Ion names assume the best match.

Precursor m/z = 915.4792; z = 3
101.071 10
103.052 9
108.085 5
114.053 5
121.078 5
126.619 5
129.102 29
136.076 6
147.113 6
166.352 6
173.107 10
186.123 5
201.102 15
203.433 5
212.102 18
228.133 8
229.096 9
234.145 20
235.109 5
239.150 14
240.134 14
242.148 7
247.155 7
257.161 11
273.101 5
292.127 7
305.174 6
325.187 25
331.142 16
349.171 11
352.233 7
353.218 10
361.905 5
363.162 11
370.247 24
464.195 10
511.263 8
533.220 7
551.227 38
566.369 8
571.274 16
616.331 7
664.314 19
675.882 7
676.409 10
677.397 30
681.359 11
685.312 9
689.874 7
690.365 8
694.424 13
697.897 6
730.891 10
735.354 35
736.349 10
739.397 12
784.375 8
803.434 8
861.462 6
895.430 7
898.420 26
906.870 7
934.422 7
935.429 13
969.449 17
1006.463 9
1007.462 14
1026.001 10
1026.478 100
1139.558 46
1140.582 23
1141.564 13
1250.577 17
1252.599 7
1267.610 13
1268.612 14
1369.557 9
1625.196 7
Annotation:
ion	m/z
y1	147.113
y2	234.145
y3	349.171
y4	464.195
y5	551.227
y6	664.314
y7	735.354
y8	898.420
y9	969.449
y10	1026.478
y11	1139.558
y12	1267.610
y20(2+)	1026.001
b2	257.161
b3	370.247
b6	694.424
b13(2+)	689.874
b14(2+)	739.397
b15(2+)	803.434
y1-18	129.102
y5-18	533.220
y12-17	1250.577
b2-18	239.150
b2-17	240.134
b3-18	352.233
b3-17	353.218
b6-18	676.409
b6-17	677.397
b13-17(2+)	681.359
b14-17(2+)	730.891
a1	101.071
internal-PN	212.102
internal-NL	228.133
internal-AY	235.109
internal-QL	242.148
internal-GAY	292.127
internal-LPN	325.187
internal-PGTSID	571.274
imm(Y)	136.076
y12 M+1	1268.612
Possible sequences: {"QKLPNLPGTSIDNVQLGAYAISDDSK": "99%"}
Elemental formula: C119H194N32O42; Bonds covered: 16 of 25; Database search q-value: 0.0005

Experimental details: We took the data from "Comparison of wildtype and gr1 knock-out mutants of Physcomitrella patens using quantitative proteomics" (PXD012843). The biological source of the sample is Physcomitrium patens. Recorded for this sample: material: protonema; treatment: low light; mixed genotypes: wild type background (plastid roGFP2 sensor line) and gr1 knockout. The proteins were cleaved with trypsin. The spectra come from Q Exactive, and fragmentation was by HCD.